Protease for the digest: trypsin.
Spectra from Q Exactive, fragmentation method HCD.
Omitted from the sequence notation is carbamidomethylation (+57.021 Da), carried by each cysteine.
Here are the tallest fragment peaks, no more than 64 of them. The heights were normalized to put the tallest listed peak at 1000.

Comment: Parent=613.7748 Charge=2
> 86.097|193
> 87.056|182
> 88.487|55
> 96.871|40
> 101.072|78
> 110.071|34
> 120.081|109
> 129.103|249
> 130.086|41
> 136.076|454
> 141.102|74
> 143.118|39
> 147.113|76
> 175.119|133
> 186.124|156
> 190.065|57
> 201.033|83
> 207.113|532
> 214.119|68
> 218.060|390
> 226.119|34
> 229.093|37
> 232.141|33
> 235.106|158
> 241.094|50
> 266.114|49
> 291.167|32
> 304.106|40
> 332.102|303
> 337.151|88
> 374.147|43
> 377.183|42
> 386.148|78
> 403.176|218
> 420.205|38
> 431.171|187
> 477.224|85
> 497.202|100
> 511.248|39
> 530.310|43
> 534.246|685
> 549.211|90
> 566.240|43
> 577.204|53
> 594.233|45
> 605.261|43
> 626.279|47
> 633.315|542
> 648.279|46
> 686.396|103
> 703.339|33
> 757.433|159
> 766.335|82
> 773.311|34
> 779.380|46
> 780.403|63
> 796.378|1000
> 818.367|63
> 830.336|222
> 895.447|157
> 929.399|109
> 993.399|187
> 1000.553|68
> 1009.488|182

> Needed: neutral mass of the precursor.
1225.535 Da, obtained as 2 × (m/z − 1.00728).

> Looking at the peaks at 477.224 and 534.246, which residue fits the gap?
That is a gap of 57.022, so it matches glycine (G) (residue mass 57.021).

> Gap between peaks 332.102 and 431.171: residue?
Between the peaks lies a gap of 99.069, matching valine (V), for which the residue mass is 99.068.

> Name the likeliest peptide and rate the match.
1. GCNVYVGGGMGR | high

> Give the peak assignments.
{"y8": 796.378, "y6": 534.246, "y7": 633.315, "Y immonium": 136.076, "b2": 218.060, "b3": 332.102, "y4-NH3": 403.176, "b4": 431.171, "N immonium": 87.056, "y10": 1009.488, "y9": 895.447, "int. NV-CO": 186.124, "y1": 175.119, "y5": 477.224, "int. NV": 214.119, "a2": 190.065, "b5-NH3": 577.204, "b5": 594.233, "prec-NH3^2+": 605.261, "a5": 566.240, "int. CNV": 374.147, "int. NVY": 377.183, "a3": 304.106, "y4": 420.205, "y2": 232.141}